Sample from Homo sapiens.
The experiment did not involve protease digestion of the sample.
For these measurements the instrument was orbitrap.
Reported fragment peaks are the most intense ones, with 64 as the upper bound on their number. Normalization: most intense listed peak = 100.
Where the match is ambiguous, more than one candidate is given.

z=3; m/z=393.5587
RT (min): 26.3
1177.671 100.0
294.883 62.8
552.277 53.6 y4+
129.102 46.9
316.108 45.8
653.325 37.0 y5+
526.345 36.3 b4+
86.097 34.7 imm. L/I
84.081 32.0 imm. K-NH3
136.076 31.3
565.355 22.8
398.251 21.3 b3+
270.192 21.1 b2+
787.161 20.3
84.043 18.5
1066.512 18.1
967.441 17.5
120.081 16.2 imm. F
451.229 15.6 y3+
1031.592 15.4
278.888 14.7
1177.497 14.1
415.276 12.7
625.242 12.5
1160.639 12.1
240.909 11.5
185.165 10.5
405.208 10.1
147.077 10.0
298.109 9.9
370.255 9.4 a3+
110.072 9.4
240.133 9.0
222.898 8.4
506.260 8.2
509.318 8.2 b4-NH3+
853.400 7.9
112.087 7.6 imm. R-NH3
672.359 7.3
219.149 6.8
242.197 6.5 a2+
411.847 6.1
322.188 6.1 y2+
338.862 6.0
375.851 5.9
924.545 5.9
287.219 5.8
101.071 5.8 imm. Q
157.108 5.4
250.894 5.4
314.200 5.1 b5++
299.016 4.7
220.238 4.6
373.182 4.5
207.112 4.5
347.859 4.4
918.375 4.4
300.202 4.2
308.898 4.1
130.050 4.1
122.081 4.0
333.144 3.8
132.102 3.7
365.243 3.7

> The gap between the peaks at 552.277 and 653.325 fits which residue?
They sit 101.048 apart, and that matches threonine (T) (residue mass 101.048).

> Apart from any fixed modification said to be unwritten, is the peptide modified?
None to report.

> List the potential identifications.
RLQKTTERF
ID confidence: 99%
Not ruled out: none

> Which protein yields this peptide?
EH domain-binding protein 1 (EHBP1, Q8NDI1), residues 992 to 1000.

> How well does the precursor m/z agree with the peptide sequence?
Since the calculated m/z is 393.5595, the error works out to -2.1 ppm.

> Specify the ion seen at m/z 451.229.
Ion: y3+. m/z: 451.229. Corresponds to the last 3 residues (ERF), charge 1+.

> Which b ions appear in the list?
b2, b3, b4 and b5.